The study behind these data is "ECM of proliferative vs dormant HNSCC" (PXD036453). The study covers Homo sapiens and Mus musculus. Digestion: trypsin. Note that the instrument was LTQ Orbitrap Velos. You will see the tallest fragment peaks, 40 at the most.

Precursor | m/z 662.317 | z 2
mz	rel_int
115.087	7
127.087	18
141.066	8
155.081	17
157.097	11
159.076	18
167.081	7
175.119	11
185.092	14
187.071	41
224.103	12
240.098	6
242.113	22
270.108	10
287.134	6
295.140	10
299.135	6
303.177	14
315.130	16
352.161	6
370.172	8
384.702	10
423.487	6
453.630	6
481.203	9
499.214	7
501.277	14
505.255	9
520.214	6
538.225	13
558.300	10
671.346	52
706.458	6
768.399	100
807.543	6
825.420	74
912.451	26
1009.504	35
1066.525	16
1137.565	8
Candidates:
#1 GEAGPSGPP(ox)GPTGAR [probable]
Mods: oxidation on P9
Chemical formula: C54H86N18O21
Monoisotopic mass: 1322.6215 Da
Bonds covered: 11 of 14
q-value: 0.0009
Protein match: Collagen alpha-1(I) chain (Col1a1, P11087)
Residues: 771-785
Protein's organism: Mus musculus
Precursor neutral mass: 1322.619 Da
Residues whose order the peaks leave open: G1-E2, P11-T12, G13-A14
Matched peaks: 127.087 (int. GP-CO); 155.081 (int. GP); 157.097 (int. PS-CO); 159.076 (a2+); 167.081 (int. PS-H2O); 175.119 (y1+); 185.092 (int. PS); 187.071 (b2+); 224.103 (int. GPS-H2O); 240.098 (b3-H2O+); 242.113 (int. GPS); 287.134 (a4+); 299.135 (int. GPSG); 303.177 (y3+); 315.130 (b4+); 384.702 (y8++); 481.203 (b6-H2O+); 499.214 (b6+); 501.277 (y5+); 505.255 (y11++); 538.225 (b7-H2O+); 558.300 (y6+); 671.346 (y7+); 768.399 (y8+); 825.420 (y9+); 912.451 (y10+); 1009.504 (y11+); 1066.525 (y12+); 1137.565 (y13+)